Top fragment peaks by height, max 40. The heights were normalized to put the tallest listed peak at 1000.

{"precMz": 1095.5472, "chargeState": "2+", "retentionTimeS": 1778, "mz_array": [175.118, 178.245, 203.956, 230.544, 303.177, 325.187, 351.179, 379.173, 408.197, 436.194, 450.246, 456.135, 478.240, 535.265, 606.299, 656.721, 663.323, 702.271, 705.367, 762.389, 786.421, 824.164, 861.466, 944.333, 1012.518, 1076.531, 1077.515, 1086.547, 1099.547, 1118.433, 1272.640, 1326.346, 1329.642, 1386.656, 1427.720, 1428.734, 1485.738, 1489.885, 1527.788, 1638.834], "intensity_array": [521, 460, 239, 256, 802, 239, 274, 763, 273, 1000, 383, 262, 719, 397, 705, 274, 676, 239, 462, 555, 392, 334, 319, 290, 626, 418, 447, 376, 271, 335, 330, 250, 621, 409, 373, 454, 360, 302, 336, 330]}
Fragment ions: [(175.118, "y1 +R"), (303.177, "y2 +Q"), (1329.642, "y13"), (1386.656, "y14 +G"), (1485.738, "y15 +V"), (379.173, "b4"), (478.240, "b5 +V"), (606.299, "b6 +Q"), (705.367, "b7 +V"), (861.466, "b9 +VG"), (786.421, "b8-H2O"), (351.179, "a4"), (450.246, "a5"), (1086.547, "precursor-H2O++")]
Likeliest peptide: [+26.0157]-AGSHVQVVGTASPEGGAELNQR
Confidence: very low
Other contenders: -

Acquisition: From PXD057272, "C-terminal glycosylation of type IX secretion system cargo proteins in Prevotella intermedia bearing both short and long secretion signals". The sample material stems from Prevotella intermedia ATCC 25611 = DSM 20706. Experimental condition: strain: ATCC 25611; medium: brain-heart infusion and tryptic soy broth with hemin, vitamin K and cysteine; time: 24 h growth. The peptides come from proteins digested with trypsin. Mass spectrometer used: Orbitrap Fusion Lumos.